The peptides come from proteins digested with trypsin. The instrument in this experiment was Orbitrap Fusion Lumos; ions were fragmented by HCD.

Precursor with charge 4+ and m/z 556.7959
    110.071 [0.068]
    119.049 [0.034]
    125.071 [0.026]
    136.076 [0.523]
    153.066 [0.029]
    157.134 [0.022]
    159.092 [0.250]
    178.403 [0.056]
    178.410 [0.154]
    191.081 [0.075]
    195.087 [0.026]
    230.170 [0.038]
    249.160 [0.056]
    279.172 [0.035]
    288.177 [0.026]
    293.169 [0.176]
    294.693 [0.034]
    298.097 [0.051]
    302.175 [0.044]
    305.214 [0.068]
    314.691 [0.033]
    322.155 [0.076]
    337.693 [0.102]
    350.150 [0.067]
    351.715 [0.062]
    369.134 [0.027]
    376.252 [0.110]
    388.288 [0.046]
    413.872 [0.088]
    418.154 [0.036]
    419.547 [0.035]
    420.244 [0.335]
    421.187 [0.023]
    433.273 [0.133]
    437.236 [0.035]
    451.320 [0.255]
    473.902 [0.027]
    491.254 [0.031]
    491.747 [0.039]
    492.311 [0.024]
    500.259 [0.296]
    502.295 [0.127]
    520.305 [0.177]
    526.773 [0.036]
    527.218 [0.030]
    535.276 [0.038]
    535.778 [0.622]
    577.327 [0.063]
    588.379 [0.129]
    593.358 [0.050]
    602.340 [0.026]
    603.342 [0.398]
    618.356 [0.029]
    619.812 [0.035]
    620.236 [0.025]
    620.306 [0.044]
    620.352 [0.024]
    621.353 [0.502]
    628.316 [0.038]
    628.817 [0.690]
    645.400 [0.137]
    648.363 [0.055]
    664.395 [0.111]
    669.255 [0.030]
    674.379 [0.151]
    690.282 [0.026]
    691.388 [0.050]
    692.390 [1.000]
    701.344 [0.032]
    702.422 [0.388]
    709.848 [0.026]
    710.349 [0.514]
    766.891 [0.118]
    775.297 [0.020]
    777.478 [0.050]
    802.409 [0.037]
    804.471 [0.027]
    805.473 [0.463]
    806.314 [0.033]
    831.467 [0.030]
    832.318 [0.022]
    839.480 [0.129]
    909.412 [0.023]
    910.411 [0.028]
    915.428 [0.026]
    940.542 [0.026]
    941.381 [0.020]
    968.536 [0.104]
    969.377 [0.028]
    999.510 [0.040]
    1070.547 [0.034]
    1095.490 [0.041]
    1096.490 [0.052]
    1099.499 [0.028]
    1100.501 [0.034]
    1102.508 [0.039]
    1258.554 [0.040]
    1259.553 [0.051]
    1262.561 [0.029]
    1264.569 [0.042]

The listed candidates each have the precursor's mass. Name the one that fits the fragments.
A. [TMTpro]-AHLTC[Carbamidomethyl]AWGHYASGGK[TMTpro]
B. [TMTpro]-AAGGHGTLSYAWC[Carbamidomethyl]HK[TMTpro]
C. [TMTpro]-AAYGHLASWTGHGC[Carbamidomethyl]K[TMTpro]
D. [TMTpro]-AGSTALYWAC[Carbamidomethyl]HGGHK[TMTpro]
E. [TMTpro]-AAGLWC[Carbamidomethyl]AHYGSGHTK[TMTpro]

[TMTpro]-AGSTALYWAC[Carbamidomethyl]HGGHK[TMTpro], labeled D. Looking at matched b and y ions, we get 2 for A, 5 for B, 2 for C, 26 for D and 2 for E.

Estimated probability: 0.99
Peak assignments:
b5	692.39
y8++	628.82
y7++	535.78
immonium Y	136.08
y9++	710.35
b4	621.35
b6	805.47
b4-H2O	603.34
y4	702.42
y5++	420.24
y6++	500.26
y1	451.32
immonium W	159.09
b3	520.31
b5-H2O	674.38
y3	645.40
b2	433.27
y5	839.48
y2	588.38
b3-H2O	502.30
y10++	766.89
a5	664.40
b1	376.25
b7	968.54
int. YW-CO	322.16
immonium H	110.07
cleaved tag	305.21
int. YW	350.15
y4++	351.72
int. C[Carbamidomethyl]H	298.10
a6	777.48
a4	593.36
y8-NH3++	620.31
y6	999.51
y6-NH3++	491.75
y11+++	535.28
y11++	802.41
int. WAC[Carbamidomethyl]	418.15
y8+++	419.55
y7	1070.55
y2++	294.69
y3-NH3++	314.69
int. AC[Carbamidomethyl]H	369.13
y9+++	473.90
a7	940.54
int. HG	195.09
a3	492.31
int. YWA	421.19